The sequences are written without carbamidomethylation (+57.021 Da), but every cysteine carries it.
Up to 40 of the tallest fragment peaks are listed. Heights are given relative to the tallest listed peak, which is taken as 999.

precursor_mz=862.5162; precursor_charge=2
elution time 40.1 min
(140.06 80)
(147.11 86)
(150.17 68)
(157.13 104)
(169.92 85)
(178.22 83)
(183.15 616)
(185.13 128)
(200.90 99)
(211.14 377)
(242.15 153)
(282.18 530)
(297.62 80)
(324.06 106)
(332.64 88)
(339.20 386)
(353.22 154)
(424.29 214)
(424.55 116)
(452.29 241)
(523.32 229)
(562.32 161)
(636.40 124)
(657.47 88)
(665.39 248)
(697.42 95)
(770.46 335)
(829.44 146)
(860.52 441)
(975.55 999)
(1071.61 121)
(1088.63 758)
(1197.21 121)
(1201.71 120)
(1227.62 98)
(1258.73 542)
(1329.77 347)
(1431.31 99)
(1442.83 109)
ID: IAPIAGIIN(+0.98)GKLNSTIK
Confidence in the match: very strong, 99%
Formula: C78H138N20O23; Theoretical neutral mass: 1723.0244 Da; Intensity explained: 79%; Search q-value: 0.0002; Protein: AsmA family protein (Fjoh_1716, A5FJ68); Position in protein: 631-647; Species: Flavobacterium johnsoniae; Neutral mass: 1723.018 Da; Residues whose order the peaks leave open: I1-A2, G10-L12, N13-I16
Peak assignments: y9 (975.55), y10 (1088.63), internal PI-28 (183.15), y12 (1258.73), b3 (282.18), y8 (860.52), internal PIAG (339.20), internal PI (211.14), y13 (1329.77), y15^2 (770.46), y13^2 (665.39), internal PIAGI (452.29), b6 (523.32), y5 (562.32), internal APIA (353.22), internal IAG (242.15), b2 (185.13), b7 (636.40), y11 (1201.71), a2 (157.13), y1 (147.11)

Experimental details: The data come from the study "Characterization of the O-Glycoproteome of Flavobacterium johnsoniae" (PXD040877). In terms of species, the sample is from Flavobacterium johnsoniae UW101. The sample: strain: UW101; extract: SDS-PAGE gel bands, trypsin digest. Enzymatic digestion was performed using trypsin. Acquired on Orbitrap Fusion Lumos.